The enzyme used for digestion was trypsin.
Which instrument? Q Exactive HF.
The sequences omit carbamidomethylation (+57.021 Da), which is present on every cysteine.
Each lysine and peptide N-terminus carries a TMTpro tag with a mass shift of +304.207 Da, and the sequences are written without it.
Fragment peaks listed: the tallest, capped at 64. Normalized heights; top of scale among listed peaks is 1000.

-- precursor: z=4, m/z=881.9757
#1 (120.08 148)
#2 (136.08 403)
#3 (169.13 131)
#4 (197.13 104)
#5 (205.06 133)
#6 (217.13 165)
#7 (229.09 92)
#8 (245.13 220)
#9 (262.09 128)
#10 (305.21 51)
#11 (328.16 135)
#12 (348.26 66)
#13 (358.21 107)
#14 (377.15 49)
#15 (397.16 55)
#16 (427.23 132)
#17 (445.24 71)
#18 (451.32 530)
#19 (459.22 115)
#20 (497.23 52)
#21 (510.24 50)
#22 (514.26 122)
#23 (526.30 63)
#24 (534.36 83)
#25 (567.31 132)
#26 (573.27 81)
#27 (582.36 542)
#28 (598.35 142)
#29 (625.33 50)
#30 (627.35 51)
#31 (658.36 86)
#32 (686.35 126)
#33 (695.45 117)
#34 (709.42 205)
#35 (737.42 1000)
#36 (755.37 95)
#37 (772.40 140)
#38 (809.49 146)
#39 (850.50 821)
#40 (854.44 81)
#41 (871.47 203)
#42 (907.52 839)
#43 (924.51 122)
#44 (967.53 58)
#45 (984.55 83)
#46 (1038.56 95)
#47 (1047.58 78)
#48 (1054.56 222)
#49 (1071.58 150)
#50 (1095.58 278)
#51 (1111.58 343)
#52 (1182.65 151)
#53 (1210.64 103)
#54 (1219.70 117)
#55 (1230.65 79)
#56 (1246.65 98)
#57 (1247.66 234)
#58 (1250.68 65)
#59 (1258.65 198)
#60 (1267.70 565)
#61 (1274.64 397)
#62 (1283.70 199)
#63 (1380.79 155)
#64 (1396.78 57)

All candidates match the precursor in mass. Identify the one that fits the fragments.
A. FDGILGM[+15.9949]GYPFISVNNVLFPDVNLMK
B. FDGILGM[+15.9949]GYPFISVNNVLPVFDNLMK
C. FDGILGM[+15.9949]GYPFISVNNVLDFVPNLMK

B, that is, FDGILGM[+15.9949]GYPFISVNNVLPVFDNLMK. Matched b and y ion counts: 13 for A, 15 for B and 13 for C.

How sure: 99%
Peak labels:
737.42 → b4
907.52 → b6
850.50 → b5
1267.70 → y8
582.36 → y2
451.32 → y1
136.08 → imm(Y)
1274.64 → b9
1111.58 → b8
1054.56 → b7
245.13 → internal-PF
709.42 → a4
217.13 → internal-PF-CO
1380.79 → y9
1071.58 → y6
120.08 → imm(F)
809.49 → y4
328.16 → internal-VNN
205.06 → internal-GM[+15.9949]
567.31 → b2
427.23 → internal-VNNV
169.13 → internal-PV-CO
262.09 → internal-GM[+15.9949]G
686.35 → internal-PVFDNL
924.51 → y5
695.45 → y3
459.22 → internal-PVFD
358.21 → internal-PFI
197.13 → internal-PV
1210.64 → b9-CH4SO
1246.65 → a9
229.09 → internal-NN
658.36 → internal-PFISVN
573.27 → internal-PVFDN
1047.58 → b8-CH4SO
445.24 → internal-PFIS
1250.68 → y8-NH3
305.21 → cleaved tag
377.15 → internal-FDN